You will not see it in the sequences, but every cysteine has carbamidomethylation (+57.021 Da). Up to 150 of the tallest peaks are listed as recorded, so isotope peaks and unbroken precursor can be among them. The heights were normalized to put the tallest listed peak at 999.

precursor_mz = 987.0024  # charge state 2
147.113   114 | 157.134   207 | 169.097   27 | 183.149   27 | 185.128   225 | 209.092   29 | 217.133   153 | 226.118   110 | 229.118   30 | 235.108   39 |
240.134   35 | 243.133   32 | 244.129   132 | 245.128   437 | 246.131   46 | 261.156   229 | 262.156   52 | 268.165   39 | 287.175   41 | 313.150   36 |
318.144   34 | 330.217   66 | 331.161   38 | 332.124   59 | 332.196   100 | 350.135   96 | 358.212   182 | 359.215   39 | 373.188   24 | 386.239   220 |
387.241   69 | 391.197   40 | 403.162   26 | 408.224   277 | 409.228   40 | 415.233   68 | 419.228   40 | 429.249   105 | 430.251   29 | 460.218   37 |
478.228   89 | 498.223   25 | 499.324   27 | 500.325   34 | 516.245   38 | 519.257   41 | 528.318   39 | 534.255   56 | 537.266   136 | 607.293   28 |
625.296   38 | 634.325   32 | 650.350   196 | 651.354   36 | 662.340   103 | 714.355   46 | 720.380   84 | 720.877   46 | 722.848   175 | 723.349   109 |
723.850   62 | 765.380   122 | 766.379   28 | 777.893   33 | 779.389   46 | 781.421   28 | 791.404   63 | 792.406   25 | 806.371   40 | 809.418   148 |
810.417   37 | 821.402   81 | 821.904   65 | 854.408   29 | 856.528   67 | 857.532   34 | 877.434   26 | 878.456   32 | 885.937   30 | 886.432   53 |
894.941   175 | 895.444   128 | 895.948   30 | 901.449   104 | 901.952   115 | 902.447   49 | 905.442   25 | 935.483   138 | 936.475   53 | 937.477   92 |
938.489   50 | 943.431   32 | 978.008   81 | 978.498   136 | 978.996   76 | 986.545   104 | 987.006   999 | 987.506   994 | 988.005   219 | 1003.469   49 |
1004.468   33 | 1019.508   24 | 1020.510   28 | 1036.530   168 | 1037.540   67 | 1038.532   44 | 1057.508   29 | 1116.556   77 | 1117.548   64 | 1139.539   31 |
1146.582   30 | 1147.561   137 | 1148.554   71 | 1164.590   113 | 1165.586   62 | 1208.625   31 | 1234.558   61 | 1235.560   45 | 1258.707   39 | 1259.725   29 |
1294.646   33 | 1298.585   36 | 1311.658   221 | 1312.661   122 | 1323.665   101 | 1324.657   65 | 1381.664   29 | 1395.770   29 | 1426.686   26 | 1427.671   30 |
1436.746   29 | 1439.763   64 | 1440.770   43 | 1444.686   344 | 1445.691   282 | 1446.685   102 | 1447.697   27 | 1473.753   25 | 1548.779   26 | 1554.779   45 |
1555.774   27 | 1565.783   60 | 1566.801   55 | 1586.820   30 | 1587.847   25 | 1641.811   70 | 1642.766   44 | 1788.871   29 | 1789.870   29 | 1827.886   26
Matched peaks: 147.113: y1, 157.134: a2, 185.128: b2, 229.118: internal LD, 235.108: internal FS, 243.133: internal LE, 244.129: y2-NH3, 261.156: y2, 313.150: internal SDK-H2O, 331.161: internal SDK, 332.124: internal FSD-H2O, 332.196: b3, 350.135: internal FSD, 391.197: y3-NH3, 408.224: y3, 409.228: y3 M+1, 419.228: b4, 478.228: internal FSDK, 516.245: b5-H2O, 519.257: y4-H2O, 534.255: b5, 537.266: y4, 650.350: y5, 651.354: y5 M+1, 720.380: y12++, 720.877: y12++ M+1, 765.380: y6, 766.379: y6 M+1, 777.893: y13++, 781.421: a7, 791.404: b7-H2O, 792.406: b7-H2O M+1, 809.418: b7, 810.417: b7 M+1, 821.402: y14++, 821.904: y14++ M+1, 878.456: y7, 885.937: y15-H2O++, 886.432: y15-NH3++, 894.941: y15++, 895.444: y15++ M+1, 895.948: y15++ M+2, 905.442: b16-NH3++, 935.483: y8, 937.477: b8, 978.498: prec-NH3++, 978.996: prec-NH3++ M+1, 987.006: prec++, 987.506: prec++ M+1, 988.005: prec++ M+2, 1019.508: y9-NH3, 1020.510: b9-H2O, 1036.530: y9, 1037.540: y9 M+1, 1146.582: y10-H2O, 1147.561: y10-NH3, 1164.590: y10, 1165.586: y10 M+1, 1208.625: b11, 1311.658: y11, 1312.661: y11 M+1, 1323.665: b12, 1324.657: b12 M+1, 1436.746: b13, 1439.763: y12, 1440.770: y12 M+1, 1554.779: y13, 1555.774: y13 M+1, 1565.783: b14, 1641.811: y14, 1788.871: y15, 1789.870: y15 M+1
Match: AIFSDKFQTGLDLEFNK
P(correct): 0.99
Mods: none
Monoisotopic mass: 1971.9942 Da
Intensity explained: 60%
Bond coverage: 15 of 16
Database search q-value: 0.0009
Source protein: Vitellogenin (NEMVEDRAFT_v1g205229, A7S177)
Residues: 718-734
Measured neutral mass: 1971.990 Da

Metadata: This sample is of Nematostella vectensis origin. enzyme=trypsin. Instrument: Q Exactive (fragmentation by HCD).